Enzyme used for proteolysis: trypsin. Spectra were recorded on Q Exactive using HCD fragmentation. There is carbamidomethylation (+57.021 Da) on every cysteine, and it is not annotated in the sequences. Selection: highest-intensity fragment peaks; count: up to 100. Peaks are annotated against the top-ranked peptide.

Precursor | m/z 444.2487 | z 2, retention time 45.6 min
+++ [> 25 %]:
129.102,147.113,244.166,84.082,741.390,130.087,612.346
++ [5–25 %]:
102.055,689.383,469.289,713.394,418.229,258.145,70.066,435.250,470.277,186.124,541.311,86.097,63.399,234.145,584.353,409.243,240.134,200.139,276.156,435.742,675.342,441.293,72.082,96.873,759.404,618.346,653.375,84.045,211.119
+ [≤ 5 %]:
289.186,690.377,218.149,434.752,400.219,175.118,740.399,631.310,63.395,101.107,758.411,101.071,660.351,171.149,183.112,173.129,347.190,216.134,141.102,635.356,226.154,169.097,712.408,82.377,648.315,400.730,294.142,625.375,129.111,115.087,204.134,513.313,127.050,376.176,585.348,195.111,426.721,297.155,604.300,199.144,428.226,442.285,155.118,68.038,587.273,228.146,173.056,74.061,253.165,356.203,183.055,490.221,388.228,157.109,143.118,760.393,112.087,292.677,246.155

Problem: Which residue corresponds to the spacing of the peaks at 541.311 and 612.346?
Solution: The spacing of 71.035 matches alanine (A), whose residue mass is 71.037.

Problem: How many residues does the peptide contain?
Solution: 8 residues long.

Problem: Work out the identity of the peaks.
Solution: [(84.045, "imm E-H2O"), (84.082, "imm K-NH3"), (86.097, "imm L/I"), (101.107, "imm K"), (102.055, "imm E"), (112.087, "imm R-NH3"), (129.102, "y1-H2O"), (130.087, "y1-NH3"), (147.113, "y1"), (211.119, "b2-NH3"), (228.146, "b2"), (258.145, "y2-H2O"), (276.156, "y2"), (347.190, "y3"), (400.219, "y4-H2O"), (418.229, "y4"), (435.250, "p-H2O++"), (435.742, "p-NH3++"), (470.277, "b4"), (513.313, "a5"), (541.311, "b5"), (584.353, "a6"), (612.346, "b6"), (660.351, "y6"), (713.394, "a7"), (741.390, "b7")]

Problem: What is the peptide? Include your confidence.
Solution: ARLEAAEK, fairly confident